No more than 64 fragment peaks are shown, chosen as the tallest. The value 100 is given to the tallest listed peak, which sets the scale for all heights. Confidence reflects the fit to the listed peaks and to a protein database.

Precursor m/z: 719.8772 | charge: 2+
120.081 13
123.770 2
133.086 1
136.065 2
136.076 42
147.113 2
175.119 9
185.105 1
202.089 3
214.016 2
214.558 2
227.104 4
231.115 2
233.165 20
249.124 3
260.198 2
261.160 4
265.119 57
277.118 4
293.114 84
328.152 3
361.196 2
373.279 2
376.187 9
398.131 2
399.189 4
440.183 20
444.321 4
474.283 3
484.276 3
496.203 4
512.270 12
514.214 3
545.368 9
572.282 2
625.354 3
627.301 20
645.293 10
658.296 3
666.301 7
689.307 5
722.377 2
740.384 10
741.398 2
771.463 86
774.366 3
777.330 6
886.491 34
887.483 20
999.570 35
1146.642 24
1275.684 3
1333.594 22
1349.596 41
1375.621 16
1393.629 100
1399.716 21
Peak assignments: y1 +K at 147.113, y2 +I at 260.198, y3 +L at 373.279, y4 +A at 444.321, y5 +T at 545.368, y7 +PE at 771.463, y8 +D at 886.491, y9 +I at 999.570, y10 +F at 1146.642, y11 +E at 1275.684, b2 +YE at 293.114, b3 +F at 440.183, a2 at 265.119, internal-PE at 227.104, internal-FI-CO at 233.165, internal-EF-CO at 249.124, internal-FI at 261.160, internal-EF at 277.118, internal-PET at 328.152, internal-FID at 376.187, internal-PETA at 399.189, internal-PETAL at 512.270, internal-PETALI at 625.354, imm F at 120.081, imm Y at 136.076
Putative peptide: YEFIDPETALIK - 99%
Elemental formula: C68H103N13O21; Calculated mass: 1437.7391 Da; Precursor mass error: +0.5 ppm; Matched intensity: 59%; Bonds covered: 10 of 11; Precursor neutral mass: 1437.740 Da; Residues whose order the peaks leave open: P6-E7

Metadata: Species in the dataset: Spodoptera frugiperda and Trichoplusia ni. Sample details: strain: High Five; material: cells; extract: tryptic peptides, high pH reversed-phase prefractionated; method: MaxQuant Andromeda peak list, HCD FTMS. Proteins were proteolysed with trypsin. Multiply charged fragments may be listed at their singly charged m/z, since the data were charge-deconvoluted.